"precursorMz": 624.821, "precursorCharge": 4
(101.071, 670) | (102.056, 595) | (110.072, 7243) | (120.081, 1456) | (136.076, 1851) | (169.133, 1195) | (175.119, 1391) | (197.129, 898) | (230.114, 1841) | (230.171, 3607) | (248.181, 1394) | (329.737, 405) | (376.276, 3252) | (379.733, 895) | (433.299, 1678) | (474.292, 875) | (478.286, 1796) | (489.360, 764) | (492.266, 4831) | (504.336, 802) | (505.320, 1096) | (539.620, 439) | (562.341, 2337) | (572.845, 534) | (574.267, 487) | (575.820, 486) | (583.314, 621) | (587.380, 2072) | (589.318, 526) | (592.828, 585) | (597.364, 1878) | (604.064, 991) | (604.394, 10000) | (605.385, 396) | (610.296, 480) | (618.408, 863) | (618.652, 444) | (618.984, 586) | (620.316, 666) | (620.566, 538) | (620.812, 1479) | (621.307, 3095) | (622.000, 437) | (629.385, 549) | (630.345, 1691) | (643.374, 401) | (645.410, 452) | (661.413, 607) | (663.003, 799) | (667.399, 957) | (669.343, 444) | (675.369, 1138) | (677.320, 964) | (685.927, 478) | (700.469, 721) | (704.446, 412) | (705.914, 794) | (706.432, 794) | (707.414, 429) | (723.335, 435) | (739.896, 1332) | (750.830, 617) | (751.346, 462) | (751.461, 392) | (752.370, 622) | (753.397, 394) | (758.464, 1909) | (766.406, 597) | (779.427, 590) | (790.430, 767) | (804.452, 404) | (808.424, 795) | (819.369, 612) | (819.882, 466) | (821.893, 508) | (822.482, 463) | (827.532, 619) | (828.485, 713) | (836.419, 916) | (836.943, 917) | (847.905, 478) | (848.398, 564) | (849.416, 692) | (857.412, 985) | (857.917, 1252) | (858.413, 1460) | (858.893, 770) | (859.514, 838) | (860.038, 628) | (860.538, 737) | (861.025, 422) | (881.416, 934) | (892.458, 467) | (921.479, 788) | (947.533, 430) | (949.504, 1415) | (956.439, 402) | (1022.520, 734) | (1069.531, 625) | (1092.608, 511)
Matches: no peptide assigned
Precursor neutral mass: 2495.255 Da

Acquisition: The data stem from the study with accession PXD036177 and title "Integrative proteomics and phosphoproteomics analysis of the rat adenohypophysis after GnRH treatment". The biological material was derived from Rattus norvegicus. Sample details: material: adenohypophysis; multiplexed conditions: negative control and GnRH (gonadorelin) treated. Digestion enzyme: trypsin. Peptides were fragmented with HCD and the spectra were recorded on Q Exactive HF.